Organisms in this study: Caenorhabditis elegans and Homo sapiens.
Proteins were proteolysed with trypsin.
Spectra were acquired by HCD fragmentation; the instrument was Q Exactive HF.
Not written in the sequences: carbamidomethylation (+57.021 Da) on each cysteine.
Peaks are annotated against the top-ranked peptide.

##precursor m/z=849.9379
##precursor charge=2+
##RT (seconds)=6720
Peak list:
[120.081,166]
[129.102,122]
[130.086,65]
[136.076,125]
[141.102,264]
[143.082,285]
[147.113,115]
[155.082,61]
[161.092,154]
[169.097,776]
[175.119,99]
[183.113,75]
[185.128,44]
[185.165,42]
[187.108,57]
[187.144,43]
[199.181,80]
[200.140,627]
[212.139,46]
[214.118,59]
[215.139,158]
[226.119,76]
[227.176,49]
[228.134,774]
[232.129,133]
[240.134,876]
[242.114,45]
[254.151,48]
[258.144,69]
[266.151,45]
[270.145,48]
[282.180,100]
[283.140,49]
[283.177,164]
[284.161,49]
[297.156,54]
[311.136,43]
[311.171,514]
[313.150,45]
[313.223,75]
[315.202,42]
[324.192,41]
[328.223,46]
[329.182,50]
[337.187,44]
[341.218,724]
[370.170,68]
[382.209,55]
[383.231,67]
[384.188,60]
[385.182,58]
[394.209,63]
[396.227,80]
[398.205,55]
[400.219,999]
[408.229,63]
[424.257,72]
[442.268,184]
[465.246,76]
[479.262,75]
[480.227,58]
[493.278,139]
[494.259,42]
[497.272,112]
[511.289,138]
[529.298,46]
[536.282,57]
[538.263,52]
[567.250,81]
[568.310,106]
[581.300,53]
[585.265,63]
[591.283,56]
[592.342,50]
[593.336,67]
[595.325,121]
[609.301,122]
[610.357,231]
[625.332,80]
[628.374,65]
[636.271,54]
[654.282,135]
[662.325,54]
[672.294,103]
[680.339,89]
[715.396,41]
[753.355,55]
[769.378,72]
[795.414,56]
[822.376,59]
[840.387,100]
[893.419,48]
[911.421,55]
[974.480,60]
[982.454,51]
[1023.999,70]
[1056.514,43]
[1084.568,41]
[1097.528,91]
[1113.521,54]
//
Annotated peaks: {"161.092": "y2+ +AA", "232.129": "y3+ +A", "400.219": "y5+ +PA", "568.310": "y7+ +PA", "625.332": "y8+ +G", "769.378": "y10+ +GS", "228.134": "b2+ +NL", "341.218": "b3+ +I", "442.268": "b4+ +T", "529.298": "b5+ +S", "628.374": "b6+ +V", "715.396": "b7+ +S", "143.082": "y2-H2O+", "214.118": "y3-H2O+", "324.192": "b3-NH3+", "424.257": "b4-H2O+", "511.289": "b5-H2O+", "610.357": "b6-H2O+", "200.140": "a2+", "313.223": "a3+", "226.119": "internal GPA", "240.134": "internal APA", "242.114": "internal SGP", "266.151": "internal PAP", "311.171": "internal APAA", "313.150": "internal SGPA", "328.223": "internal LIT", "337.187": "internal PAPA", "479.262": "internal PAPAAA"}
Peptide matches:
* NLITSVSSGAGSGPAPAAAA: 99%
Modifications: none
Formula: C71H119N21O27
Monoisotopic mass: 1697.8584 Da
Precursor mass error: +1.7 ppm
Share of listed intensity explained: 52%
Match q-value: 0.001
From protein: Large ribosomal subunit protein P1 (rplp-1, P91913)
Protein positions: 58-77
Precursor neutral mass: 1697.861 Da